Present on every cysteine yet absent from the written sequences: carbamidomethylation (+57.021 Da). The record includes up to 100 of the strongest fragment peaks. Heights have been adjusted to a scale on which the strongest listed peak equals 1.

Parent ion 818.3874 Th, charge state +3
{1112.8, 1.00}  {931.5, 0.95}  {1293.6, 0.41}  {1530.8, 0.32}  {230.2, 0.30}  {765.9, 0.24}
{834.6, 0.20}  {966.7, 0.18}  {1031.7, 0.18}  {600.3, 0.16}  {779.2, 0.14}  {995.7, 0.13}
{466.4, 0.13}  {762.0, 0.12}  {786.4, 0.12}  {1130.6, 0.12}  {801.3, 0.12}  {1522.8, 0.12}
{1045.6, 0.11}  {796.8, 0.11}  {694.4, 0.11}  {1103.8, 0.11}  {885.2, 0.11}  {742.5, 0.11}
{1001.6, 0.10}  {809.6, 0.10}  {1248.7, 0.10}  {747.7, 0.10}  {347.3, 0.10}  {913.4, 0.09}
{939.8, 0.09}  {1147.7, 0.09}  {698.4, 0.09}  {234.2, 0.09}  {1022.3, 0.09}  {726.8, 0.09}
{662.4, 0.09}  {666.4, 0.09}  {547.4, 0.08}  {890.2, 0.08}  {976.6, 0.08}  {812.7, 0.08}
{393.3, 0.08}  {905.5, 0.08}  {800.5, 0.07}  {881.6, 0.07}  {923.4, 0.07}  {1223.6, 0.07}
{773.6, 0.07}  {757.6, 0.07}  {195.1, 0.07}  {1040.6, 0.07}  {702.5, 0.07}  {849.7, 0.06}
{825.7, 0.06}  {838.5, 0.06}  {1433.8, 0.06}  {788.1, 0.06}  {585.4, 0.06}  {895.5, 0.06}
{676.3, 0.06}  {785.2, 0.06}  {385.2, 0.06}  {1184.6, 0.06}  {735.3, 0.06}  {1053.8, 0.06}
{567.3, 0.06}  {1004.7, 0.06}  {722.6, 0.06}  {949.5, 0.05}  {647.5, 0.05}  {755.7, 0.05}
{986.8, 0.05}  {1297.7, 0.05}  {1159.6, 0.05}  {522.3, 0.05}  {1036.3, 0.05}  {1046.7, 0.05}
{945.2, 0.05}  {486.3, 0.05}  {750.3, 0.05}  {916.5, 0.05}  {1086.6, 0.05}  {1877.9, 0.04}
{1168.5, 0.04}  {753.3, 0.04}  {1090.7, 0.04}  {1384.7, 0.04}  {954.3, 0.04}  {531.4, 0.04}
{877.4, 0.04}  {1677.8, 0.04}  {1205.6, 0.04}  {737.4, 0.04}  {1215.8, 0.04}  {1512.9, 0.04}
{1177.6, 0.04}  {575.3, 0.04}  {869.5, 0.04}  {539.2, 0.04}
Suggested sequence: TQYEYTHPGKTTDPGDDTVISK 99%
Bonds covered: 15 of 21
Neutral mass: 2452.140 Da
Explained peaks:
ion	m/z
b2	230.2
y2	234.2
y3	347.3
b3	393.3
y9++	466.4
b4	522.3
y5	547.4
y6	662.4
y20+++	742.5
b13++	762.0
y15++	765.9
b6	786.4
y8 or y16++	834.6
y17++	885.2
a7	895.5
b7-H2O	905.5
b7	923.4
y9	931.5
y18++	966.7
b18-H2O++	995.7
b18++	1004.7
y20-H2O++	1103.8
y20++	1112.8
y11-NH3	1130.6
y11	1147.7
a10	1177.6
b10	1205.6
y12	1248.7
y14	1433.8
b13	1522.8
y15	1530.8

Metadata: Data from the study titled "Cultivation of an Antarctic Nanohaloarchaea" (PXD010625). Recorded for this sample: run type: fraction series; organism: Candidatus Nanohaloarchaeum antarcticus with Halorubrum lacusprofundi (enrichment co-culture); material: cells (whole cell protein extract); extract: SDS-PAGE gel slice, in-gel trypsin digest; fraction: gel slice 52-95 kDa. The peptides result from digestion with trypsin. The mass spectrometer was Orbitrap Fusion Lumos. MS2 resolution: low (0.5 m/z tolerance).